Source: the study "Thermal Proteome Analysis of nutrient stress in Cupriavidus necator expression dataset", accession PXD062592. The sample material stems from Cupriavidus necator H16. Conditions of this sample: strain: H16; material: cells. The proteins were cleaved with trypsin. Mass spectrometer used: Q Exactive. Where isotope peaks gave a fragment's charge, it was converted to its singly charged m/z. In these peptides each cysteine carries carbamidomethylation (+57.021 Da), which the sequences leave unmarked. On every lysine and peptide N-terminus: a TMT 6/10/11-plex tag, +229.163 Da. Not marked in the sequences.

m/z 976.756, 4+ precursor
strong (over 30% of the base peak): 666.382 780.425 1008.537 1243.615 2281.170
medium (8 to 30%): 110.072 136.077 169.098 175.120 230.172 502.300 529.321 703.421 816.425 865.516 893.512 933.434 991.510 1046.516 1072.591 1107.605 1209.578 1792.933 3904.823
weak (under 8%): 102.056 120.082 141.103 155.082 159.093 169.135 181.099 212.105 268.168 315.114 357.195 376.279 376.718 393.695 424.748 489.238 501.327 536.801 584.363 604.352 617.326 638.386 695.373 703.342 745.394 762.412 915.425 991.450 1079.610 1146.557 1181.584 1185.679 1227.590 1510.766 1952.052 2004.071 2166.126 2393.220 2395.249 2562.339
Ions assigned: 102.056 E immonium, 136.077 Y immonium, 175.120 y1, 230.172 intact tag, 268.168 internal PAV, 315.114 internal PGC, 489.238 internal PIYD, 502.300 y4, 584.363 internal PEK, 617.326 y5, 703.342 b5, 816.425 y7, 915.425 b7-H2O, 933.434 b7, 1046.516 b8, 1146.557 y10, 1181.584 a9, 1209.578 b9, 1243.615 y11, 1510.766 y14, 1792.933 b12, 2166.126 b15, 2281.170 b16, 2562.339 b19
ID: AGGQCTELYPEKPIYDIPAVPGCLAQDLVDR, secure, 99%
PTMs: only the fixed ones | Molecular formula: C167[13C]8H277N41[15N]2O53S2 | Monoisotopic mass: 3902.9952 Da | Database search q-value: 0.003 | Species: Cupriavidus necator | Measured neutral mass: 3902.995 Da | Order not fixed by the main ion series: A1-C5, T6-E7, P10-K12, P13-Y15, P18-A19, G22-L24, A25-Q26, L28-D30